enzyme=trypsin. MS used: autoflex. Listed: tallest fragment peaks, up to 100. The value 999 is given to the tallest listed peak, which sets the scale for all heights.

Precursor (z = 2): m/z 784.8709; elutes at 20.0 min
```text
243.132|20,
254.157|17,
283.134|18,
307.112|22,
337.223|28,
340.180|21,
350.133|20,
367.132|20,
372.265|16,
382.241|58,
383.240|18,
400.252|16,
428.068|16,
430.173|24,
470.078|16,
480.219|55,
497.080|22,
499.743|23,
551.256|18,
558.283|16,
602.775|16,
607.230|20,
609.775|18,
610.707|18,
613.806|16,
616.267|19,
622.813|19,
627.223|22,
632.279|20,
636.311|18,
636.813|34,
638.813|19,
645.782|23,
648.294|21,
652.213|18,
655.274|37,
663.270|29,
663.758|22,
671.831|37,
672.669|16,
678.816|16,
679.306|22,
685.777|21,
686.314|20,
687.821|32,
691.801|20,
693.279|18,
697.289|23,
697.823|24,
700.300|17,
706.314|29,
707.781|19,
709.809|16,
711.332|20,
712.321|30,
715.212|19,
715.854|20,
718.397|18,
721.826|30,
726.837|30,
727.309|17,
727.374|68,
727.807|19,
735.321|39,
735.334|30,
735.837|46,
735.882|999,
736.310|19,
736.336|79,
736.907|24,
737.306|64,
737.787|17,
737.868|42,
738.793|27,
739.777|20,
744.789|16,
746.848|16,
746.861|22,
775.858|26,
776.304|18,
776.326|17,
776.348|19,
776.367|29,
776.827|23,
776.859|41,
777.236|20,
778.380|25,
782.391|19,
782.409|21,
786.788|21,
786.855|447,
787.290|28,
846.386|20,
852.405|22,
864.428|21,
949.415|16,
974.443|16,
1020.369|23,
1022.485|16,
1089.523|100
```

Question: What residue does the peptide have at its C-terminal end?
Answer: Lysine, i.e. K.

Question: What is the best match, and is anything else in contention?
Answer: KAS[+79.9663]LPEKGEEIC[+57.0215]K
Confidence: 95%

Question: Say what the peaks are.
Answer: {"precursor-H3PO4++": 735.882, "y9": 1089.523, "b4-H3PO4": 382.241, "b4": 480.219, "y12-H3PO4++": 671.831, "y12-NH3++": 712.321, "y6": 735.334, "b6": 706.314, "precursor-NH3++": 776.367, "precursor-H2O++": 775.858, "y7-NH3": 846.386, "b3": 367.132, "y11-H3PO4++": 636.311, "y8-H2O": 974.443}